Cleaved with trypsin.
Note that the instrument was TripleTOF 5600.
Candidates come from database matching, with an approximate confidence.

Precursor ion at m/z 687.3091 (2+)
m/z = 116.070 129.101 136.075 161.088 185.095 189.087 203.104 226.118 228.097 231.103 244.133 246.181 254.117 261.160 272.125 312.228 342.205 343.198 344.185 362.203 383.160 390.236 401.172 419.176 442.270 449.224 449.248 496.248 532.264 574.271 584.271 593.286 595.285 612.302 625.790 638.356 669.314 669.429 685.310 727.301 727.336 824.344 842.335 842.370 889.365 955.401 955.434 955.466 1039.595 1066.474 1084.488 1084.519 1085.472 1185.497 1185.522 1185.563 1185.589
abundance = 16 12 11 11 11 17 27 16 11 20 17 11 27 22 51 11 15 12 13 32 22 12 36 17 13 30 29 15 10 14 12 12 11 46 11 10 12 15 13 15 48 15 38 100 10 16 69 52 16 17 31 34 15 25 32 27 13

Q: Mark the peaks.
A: 261.160 = y(2) +NK; 362.203 = y(3) +T; 612.302 = y(5) +YS; 727.336 = y(6) +D; 955.434 = y(8) +LD; 1084.488 = y(9) +E; 1185.522 = y(10) +T; 189.087 = b(2) +ST; 419.176 = b(4) +TE; 532.264 = b(5) +L; 244.133 = y(2)-NH3; 824.344 = y(7)-H2O; 1066.474 = y(9)-H2O; 584.271 = y(10)-H2O++; 272.125 = b(3)-H2O; 401.172 = b(4)-H2O; 344.185 = internal TEL; 136.075 = immonium Y

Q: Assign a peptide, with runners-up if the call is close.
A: STTELDDYSTNK
Posterior probability: 0.99
Other contenders: nothing close

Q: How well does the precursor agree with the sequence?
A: The m/z calculates to 687.3070, so the error is +3.1 ppm.

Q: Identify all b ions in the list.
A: b2, b4 and b5.